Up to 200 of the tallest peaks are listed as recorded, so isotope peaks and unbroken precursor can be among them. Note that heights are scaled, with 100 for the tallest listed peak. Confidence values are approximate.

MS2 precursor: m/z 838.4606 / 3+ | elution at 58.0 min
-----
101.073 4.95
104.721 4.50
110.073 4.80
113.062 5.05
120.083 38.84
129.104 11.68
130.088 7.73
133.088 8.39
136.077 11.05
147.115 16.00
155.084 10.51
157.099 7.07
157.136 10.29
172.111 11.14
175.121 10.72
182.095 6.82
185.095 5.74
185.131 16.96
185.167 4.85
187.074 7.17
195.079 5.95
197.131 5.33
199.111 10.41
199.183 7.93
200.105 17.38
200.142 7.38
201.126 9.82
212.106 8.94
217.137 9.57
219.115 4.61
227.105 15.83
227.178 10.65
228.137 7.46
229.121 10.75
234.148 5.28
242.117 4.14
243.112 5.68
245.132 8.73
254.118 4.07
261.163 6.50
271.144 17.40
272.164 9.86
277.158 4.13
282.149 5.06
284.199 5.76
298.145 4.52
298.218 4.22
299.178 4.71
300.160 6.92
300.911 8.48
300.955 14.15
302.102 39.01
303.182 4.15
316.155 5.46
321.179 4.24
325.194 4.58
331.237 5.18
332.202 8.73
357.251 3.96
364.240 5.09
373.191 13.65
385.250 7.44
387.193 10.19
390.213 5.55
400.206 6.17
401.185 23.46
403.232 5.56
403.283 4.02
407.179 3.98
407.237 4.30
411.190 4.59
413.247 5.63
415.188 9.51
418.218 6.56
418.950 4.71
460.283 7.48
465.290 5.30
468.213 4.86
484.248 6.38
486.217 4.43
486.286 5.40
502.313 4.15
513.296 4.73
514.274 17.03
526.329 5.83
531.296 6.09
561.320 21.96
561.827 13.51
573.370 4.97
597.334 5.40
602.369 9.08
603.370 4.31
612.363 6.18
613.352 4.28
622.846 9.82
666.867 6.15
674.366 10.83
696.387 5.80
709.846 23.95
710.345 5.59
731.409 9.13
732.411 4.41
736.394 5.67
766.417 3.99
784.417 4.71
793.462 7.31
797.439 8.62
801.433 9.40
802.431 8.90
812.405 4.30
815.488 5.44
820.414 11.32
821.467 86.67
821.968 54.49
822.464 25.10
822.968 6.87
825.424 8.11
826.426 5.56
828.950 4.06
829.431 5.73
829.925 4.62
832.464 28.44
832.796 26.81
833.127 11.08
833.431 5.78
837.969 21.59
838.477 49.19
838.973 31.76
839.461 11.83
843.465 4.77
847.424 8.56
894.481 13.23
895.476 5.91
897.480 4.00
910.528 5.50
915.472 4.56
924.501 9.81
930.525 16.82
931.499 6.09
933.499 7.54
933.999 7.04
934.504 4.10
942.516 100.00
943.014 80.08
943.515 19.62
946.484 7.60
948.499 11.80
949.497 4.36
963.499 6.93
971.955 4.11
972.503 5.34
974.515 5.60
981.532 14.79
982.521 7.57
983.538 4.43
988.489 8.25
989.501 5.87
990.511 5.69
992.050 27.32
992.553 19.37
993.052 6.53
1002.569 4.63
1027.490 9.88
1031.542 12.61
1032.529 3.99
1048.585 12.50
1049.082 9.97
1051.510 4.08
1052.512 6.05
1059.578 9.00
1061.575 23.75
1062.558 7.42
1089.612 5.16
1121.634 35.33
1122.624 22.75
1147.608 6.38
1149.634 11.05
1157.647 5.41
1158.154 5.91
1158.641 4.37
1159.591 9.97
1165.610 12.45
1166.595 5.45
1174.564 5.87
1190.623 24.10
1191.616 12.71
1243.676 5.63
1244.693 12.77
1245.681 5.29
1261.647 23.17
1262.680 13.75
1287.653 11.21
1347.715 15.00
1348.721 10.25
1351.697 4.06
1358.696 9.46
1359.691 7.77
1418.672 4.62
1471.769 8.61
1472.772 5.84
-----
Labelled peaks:
y16++: 942.516
y16++ iso1: 943.014
immonium F: 120.083
p-H2O+++: 832.464
y17++: 992.050
p-H2O+++ iso1: 832.796
b4-NH3: 401.185
y16++ iso2: 943.515
y17++ iso1: 992.553
b3: 271.144
b2: 200.105
b5-NH3: 514.274
y7: 894.481
y8: 1031.542
y18++: 1048.585
y10: 1287.653
a2: 172.111
p-H2O+++ iso2: 833.127
immonium Y: 136.077
y1: 175.121
y18++ iso1: 1049.082
y9: 1159.591
y11: 1358.696
y6: 731.409
y5: 602.369
internal-AFL: 332.202
y12: 1471.769
y11 iso1: 1359.691
y16-H2O++: 933.499
y16-H2O++ iso1: 933.999
internal-PTT: 300.160
b2-H2O: 182.095
b4: 418.218
y17++ iso2: 993.052
b6-H2O: 612.363
b4-H2O: 400.206
b5: 531.296
y7 iso1: 895.476
y20++ iso1: 1158.154
y12 iso1: 1472.772
internal-PTTIL: 526.329
y12++: 736.394
internal-PTTI: 413.247
y20++: 1157.647
internal-PTT-H2O: 282.149
a1: 101.073
immonium H: 110.073
y14++: 843.465
b5-H2O: 513.296
y13-NH3++: 784.417
y17-NH3++: 983.538
y6 iso1: 732.411
y5 iso1: 603.370
b6-NH3: 613.352
internal-ILA: 298.218
y2: 303.182
y16-H2O++ iso2: 934.504
b3-NH3: 254.118
Rank 1: QAAFLVPTTILAQQHYESLVQR
Conf.: good
Other possibilities: none
Chemical formula: C114H181N31O33
Theoretical neutral mass: 2512.3438 Da
Bond coverage: 16 of 21
Protein's organism: Carnobacterium maltaromaticum
Measured neutral mass: 2512.360 Da
Looks chimeric with: ADDLAEMDLEIELAK [z=2] - y1 147.115, b2 187.074, b3 302.102, y3 331.237, b4 415.188, y4 460.283, y5 573.370, y8 930.525, y11 1261.647

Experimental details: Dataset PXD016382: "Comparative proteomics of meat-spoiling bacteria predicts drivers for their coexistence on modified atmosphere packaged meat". Experimental condition: material: bacterial cells; medium: meat simulation medium; time: exponential growth phase. The protease used was trypsin. Fragment spectra were generated by HCD and measured on Q Exactive HF-X.